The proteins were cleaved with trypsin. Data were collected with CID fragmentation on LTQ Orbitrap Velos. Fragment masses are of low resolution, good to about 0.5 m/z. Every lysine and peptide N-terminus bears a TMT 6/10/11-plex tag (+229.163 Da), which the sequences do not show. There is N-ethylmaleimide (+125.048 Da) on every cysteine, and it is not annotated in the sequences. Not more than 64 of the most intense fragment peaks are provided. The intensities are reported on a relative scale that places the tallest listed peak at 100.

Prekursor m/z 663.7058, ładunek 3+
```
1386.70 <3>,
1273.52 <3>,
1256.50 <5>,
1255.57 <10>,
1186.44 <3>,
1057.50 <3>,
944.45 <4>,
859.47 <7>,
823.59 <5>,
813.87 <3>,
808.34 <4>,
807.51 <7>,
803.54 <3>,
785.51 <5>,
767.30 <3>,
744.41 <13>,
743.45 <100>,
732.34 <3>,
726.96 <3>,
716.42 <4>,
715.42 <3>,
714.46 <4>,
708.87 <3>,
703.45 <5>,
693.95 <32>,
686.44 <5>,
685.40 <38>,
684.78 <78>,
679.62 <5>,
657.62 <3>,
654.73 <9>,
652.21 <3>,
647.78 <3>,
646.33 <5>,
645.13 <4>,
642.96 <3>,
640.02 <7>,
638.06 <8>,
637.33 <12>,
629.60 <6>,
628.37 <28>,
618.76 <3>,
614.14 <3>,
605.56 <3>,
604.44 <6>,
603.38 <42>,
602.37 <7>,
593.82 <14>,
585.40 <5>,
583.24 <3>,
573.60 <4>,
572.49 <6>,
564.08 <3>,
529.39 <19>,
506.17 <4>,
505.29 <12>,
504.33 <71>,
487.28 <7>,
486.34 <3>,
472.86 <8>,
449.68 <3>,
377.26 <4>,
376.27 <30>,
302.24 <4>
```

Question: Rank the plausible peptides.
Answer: MLNQCLESLVQK
How sure: high, 99%

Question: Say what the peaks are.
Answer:
- 302.24: y3(2+)
- 376.27: y1
- 377.26: y1 13C
- 486.34: y2-H2O
- 487.28: y2-NH3
- 504.33: y2
- 505.29: y2 13C
- 529.39: b6(2+)
- 593.82: b7(2+)
- 603.38: y3
- 604.44: y3 13C
- 628.37: b8-H2O(2+) or y8-H2O(2+)
- 637.33: y8(2+) or b8(2+)
- 684.78: b9-H2O(2+)
- 693.95: b9(2+)
- 743.45: b10(2+)
- 785.51: y5-H2O
- 803.54: y5
- 807.51: b11(2+)
- 944.45: b5
- 1057.50: b6
- 1186.44: b7
- 1255.57: b8-H2O or y8-H2O
- 1386.70: b9

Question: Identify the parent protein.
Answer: Integrator complex subunit 6-like (Ints6l, Q8BND4), residues 215 to 226 (other genes whose proteins hold it: 1).